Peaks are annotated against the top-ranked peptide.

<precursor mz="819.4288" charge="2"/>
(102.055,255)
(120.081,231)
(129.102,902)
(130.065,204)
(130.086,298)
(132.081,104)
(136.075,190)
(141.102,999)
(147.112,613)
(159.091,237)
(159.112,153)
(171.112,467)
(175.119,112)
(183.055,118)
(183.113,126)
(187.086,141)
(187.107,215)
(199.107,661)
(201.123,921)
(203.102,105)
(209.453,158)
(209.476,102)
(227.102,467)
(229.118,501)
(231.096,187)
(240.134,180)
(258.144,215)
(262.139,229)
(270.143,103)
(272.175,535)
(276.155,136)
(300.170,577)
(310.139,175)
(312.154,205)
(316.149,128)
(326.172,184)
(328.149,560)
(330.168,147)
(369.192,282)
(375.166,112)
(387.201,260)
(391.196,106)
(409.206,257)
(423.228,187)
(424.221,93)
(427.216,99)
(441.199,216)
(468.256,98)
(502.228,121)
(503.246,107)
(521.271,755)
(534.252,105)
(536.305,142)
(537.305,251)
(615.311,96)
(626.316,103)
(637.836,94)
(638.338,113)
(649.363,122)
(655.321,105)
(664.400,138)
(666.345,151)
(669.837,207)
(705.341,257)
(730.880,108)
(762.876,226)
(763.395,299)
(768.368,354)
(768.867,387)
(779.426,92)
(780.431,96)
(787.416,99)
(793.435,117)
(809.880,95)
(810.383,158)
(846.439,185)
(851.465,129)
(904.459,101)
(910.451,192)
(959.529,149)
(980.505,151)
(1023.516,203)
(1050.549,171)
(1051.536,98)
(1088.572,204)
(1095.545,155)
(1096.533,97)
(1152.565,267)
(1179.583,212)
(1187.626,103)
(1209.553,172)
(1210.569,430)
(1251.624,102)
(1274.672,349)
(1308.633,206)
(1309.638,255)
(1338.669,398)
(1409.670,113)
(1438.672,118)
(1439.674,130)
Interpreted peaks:
129.102  y1-H2O
521.271  y5
147.112  y1
300.170  b2
272.175  a2
1338.669  y12
1274.672  y12-CH4SO
763.395  y7
130.086  y1-NH3
369.192  b3-H2O
1152.565  y10
387.201  b3
102.055  imm. E
159.091  imm. W
762.876  y13++
669.837  y12++
1088.572  y10-CH4SO
1023.516  y9
910.451  y8
136.075  imm. Y
846.439  y8-CH4SO
959.529  y9-CH4SO
316.149  internal SVE
649.363  y6
502.228  internal WSVE
638.338  y12-CH4SO++ isotope
375.166  internal LM[+15.9949]N
730.880  y13-CH4SO++
626.316  y11++
1251.624  y11
787.416  precursor-CH4SO++
468.256  b4-H2O
615.311  b5
637.836  y12-CH4SO++
424.221  y4
Best match: IWSVELM[+15.9949]NKPGGYK [90%]
PTMs: oxidation on M7
Molecular formula: C75H116N18O21S
Error: +9.0 ppm
Matched intensity: 39%
Bond coverage: 11 of 13
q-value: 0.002
Neutral mass: 1636.843 Da
Order not fixed by the main ion series: G11-Y13

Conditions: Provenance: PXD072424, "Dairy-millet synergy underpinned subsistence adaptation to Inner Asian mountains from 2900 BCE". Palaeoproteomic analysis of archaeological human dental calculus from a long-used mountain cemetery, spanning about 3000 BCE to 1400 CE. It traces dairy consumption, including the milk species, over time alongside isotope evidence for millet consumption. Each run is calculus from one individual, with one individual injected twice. Experimental condition: organism: Homo sapiens; material: dental calculus; extract: EDTA demineralization, FASP tryptic digest. Proteins were proteolysed with trypsin. MS used: Q Exactive HF.